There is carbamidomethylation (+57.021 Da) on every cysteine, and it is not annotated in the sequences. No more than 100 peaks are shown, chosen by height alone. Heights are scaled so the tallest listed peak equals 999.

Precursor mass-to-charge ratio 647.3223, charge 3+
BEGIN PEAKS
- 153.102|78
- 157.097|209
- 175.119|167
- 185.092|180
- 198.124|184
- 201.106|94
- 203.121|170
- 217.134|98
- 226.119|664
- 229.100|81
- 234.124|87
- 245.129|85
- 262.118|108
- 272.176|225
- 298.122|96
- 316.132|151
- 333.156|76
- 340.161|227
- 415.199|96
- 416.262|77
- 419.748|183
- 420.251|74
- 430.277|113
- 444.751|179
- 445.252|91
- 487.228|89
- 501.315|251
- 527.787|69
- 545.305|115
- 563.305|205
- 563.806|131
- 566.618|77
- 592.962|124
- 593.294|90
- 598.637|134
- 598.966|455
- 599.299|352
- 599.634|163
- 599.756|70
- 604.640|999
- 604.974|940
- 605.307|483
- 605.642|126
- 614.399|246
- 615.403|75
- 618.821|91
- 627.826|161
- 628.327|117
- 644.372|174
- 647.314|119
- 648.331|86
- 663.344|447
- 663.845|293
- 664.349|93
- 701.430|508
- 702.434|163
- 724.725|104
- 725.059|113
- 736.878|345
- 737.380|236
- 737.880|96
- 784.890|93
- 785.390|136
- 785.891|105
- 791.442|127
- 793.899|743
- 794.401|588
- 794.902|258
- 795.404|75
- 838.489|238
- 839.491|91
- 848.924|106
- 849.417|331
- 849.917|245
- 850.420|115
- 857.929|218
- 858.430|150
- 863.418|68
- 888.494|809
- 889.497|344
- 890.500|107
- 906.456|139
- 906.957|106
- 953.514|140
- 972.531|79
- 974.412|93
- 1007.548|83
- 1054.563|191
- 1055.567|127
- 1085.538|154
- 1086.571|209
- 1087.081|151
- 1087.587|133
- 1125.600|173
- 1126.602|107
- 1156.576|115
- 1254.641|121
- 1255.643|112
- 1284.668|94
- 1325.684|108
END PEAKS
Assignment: GAPQNFAEATDHSLAALAR (confidence 99%)
PTMs: none
Bonds covered: 15 of 18
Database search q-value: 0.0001
Peak identities:
m/z 175.12: y1
m/z 198.12: a3
m/z 226.12: b3
m/z 234.12: int. NF-CO
m/z 262.12: int. NF
m/z 333.16: int. NFA
m/z 340.16: int. PQN
m/z 419.75: y8²⁺
m/z 420.25: y8²⁺ iso1
m/z 430.28: y4
m/z 487.23: int. PQNF
m/z 501.32: y5
m/z 527.79: y10²⁺
m/z 563.31: y11²⁺
m/z 563.81: y11²⁺ iso1
m/z 604.64: y17³⁺
m/z 604.97: y17³⁺ iso1
m/z 605.31: y17³⁺ iso2
m/z 605.64: y17³⁺ iso3
m/z 614.40: y6
m/z 615.40: y6 iso1
m/z 618.82: y12-H2O²⁺
m/z 627.83: y12²⁺
m/z 628.33: y12²⁺ iso1
m/z 663.34: y13²⁺
m/z 663.85: y13²⁺ iso1
m/z 664.35: y13²⁺ iso2
m/z 701.43: y7
m/z 702.43: y7 iso1
m/z 736.88: y14²⁺
m/z 737.38: y14²⁺ iso1
m/z 737.88: y14²⁺ iso2
m/z 784.89: y15-H2O²⁺
m/z 785.39: y15-NH3²⁺
m/z 785.89: y15-NH3²⁺ iso1
m/z 793.90: y15²⁺
m/z 794.40: y15²⁺ iso1
m/z 794.90: y15²⁺ iso2
m/z 795.40: y15²⁺ iso3
m/z 838.49: y8
m/z 839.49: y8 iso1
m/z 848.92: y16-H2O²⁺
m/z 849.42: y16-NH3²⁺
m/z 849.92: y16-NH3²⁺ iso1
m/z 850.42: y16-NH3²⁺ iso2
m/z 857.93: y16²⁺
m/z 858.43: y16²⁺ iso1
m/z 906.46: y17²⁺
m/z 906.96: y17²⁺ iso1
m/z 953.51: y9
m/z 1054.56: y10
m/z 1055.57: y10 iso1
m/z 1125.60: y11
m/z 1126.60: y11 iso1
m/z 1254.64: y12
m/z 1255.64: y12 iso1
m/z 1325.68: y13

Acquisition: Sample source (organism): Methylocystis hydrogenophila. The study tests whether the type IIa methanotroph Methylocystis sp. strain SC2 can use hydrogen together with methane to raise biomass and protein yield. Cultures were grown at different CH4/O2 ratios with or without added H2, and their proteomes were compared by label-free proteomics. Recorded for this sample: strain: SC2; material: cells. Cleaved with trypsin. Mass spectrometer used: Q Exactive.